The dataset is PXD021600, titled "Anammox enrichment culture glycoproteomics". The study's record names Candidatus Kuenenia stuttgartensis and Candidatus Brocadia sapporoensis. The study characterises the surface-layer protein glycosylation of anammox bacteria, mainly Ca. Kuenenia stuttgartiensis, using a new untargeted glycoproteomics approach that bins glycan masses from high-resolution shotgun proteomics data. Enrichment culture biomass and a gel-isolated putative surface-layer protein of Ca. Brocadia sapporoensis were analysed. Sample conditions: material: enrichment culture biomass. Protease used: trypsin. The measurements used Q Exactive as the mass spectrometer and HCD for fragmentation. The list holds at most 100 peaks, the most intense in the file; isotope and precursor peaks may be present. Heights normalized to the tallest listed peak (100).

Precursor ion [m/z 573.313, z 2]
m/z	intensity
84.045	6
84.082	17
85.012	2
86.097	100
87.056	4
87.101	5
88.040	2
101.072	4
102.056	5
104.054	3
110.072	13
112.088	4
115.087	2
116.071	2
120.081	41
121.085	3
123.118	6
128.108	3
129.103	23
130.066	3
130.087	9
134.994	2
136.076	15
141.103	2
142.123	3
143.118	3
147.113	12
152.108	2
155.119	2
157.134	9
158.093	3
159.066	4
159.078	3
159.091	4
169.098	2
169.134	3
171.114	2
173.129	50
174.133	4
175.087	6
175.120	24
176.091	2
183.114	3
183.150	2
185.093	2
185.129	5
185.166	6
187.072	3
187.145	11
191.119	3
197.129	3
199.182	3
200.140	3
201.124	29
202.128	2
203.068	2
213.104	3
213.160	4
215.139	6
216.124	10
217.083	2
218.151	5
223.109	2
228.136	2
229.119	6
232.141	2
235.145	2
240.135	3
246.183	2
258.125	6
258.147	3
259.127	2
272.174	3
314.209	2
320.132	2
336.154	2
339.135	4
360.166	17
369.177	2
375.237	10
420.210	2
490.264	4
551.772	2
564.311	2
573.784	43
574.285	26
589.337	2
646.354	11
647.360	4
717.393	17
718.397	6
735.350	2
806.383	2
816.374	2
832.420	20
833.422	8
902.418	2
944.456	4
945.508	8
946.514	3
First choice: SLIDAGVDSLR 0.99
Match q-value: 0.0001
From protein: Inosine-5'-monophosphate dehydrogenase (guaB, Q1PUU5)
Order not shown by the fragments: S1-L2, S9-L10
Interpreted peaks: immonium L/I 86.097, immonium L/I isotope 87.101, immonium D 88.040, immonium R-NH3 112.088, y1-NH3 158.093, DA-CO internal 159.078, a2 173.129, a2 isotope 174.133, y1 175.120, b2-H2O 183.114, DA internal 187.072, b2 201.124, b2 isotope 202.128, DS internal 203.068, AGV internal 228.136, ID internal 229.119, b3 314.209, y3 375.237, y4 490.264, prec-H2O++ 564.311, y5 589.337, y6 646.354, y6 isotope 647.360, y7 717.393, y7 isotope 718.397, y8 832.420, y8 isotope 833.422, y9 945.508, y9 isotope 946.514